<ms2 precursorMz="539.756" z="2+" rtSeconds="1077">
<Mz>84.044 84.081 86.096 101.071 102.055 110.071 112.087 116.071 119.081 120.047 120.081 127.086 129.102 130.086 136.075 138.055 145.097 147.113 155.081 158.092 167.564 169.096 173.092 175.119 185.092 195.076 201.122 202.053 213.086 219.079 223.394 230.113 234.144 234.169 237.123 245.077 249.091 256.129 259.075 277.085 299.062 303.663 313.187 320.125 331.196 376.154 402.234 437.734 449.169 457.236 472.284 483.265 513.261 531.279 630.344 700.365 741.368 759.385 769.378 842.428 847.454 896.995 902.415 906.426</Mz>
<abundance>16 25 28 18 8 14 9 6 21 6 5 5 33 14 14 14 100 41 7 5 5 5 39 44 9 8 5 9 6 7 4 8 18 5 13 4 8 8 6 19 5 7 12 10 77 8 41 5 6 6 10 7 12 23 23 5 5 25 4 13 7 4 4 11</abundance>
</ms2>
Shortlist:
1) TAM[Oxidation]EVEAPSK (0.99)
Matched intensity: 65%
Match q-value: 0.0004
Protein match: Uncharacterized protein C11orf98 (C11orf98, E9PRG8)
Protein positions: 84-93
Protein's organism: Homo sapiens
Explained peaks: E-H2O immonium = 84.044 | K-NH3 immonium = 84.081 | E immonium = 102.055 | y(1)-H2O = 129.102 | y(1)-NH3 = 130.086 | a(2) = 145.097 | y(1) = 147.113 | b(2)-H2O = 155.081 | AP internal = 169.096 | b(2) = 173.092 | PS internal = 185.092 | AM[Oxidation] internal = 219.079 | y(2) = 234.144 | M[Oxidation]E-CO internal = 249.091 | b(3)-CH4SO = 256.129 | M[Oxidation]E-H2O internal = 259.075 | M[Oxidation]E internal = 277.085 | y(3)-H2O = 313.187 | b(3) = 320.125 | y(3) = 331.196 | M[Oxidation]EV internal = 376.154 | y(4) = 402.234 | b(4) = 449.169 | y(5)-H2O = 513.261 | y(5) = 531.279 | y(6) = 630.344 | y(7) = 759.385 | y(8)-CH4SO = 842.428 | y(8) = 906.426

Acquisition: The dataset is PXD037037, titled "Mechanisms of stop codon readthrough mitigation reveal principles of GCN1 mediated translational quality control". Organisms in this study: Caenorhabditis elegans and Homo sapiens. The protease here was trypsin. Acquired on Q Exactive HF with HCD.